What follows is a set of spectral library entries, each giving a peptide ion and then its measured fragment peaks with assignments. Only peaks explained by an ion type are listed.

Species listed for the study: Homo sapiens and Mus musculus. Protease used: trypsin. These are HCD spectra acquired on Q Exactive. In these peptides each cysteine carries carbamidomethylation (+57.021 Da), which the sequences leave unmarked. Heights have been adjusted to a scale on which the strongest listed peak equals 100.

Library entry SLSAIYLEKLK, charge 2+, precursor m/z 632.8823
  102.056	20% = E immonium
  129.103	23% = y1-H2O
  130.087	10% = y1-NH3
  136.076	15% = Y immonium
  147.113	17% = y1
  159.078	7% = int SA
  173.129	100% = a2
  183.114	5% = b2-H2O
  201.124	44% = b2
  215.140	7% = int LE-CO
  240.136	7% = int EK-H2O
  243.134	7% = int LE
  258.145	7% = int EK
  270.145	16% = b3-H2O
  272.162	6% = int LSA
  277.155	5% = int IY
  288.156	14% = b3
  341.182	25% = b4-H2O
  359.193	9% = b4
  388.294	11% = y3
  406.201	5% = int YLE
  517.335	9% = y4
  532.823	9% = y9²⁺
  630.421	16% = y5
  793.484	45% = y6
  906.570	18% = y7
  1064.640	34% = y9
Assignment confidence: confident, 99%

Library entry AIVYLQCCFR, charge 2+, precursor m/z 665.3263
  101.072	7% = Q immonium
  120.081	17% = F immonium
  136.076	31% = Y immonium
  157.134	79% = a2
  158.093	3% = y1-NH3
  167.118	8% = b2-H2O
  175.120	14% = y1
  185.129	100% = b2
  185.165	7% = int IV-CO
  213.160	6% = int IV
  235.145	27% = int VY-CO
  242.151	6% = int LQ
  249.160	12% = int YL-CO
  263.140	20% = int VY
  277.155	3% = int YL
  284.198	39% = b3
  322.187	4% = y2
  447.259	7% = b4
  482.220	8% = y3
  642.249	39% = y4
  770.308	65% = y5
  866.366	6% = y6-NH3
  883.392	68% = y6
  1029.439	7% = y7-NH3
  1046.457	86% = y7
  1145.524	48% = y8
Assignment confidence: confident, 99%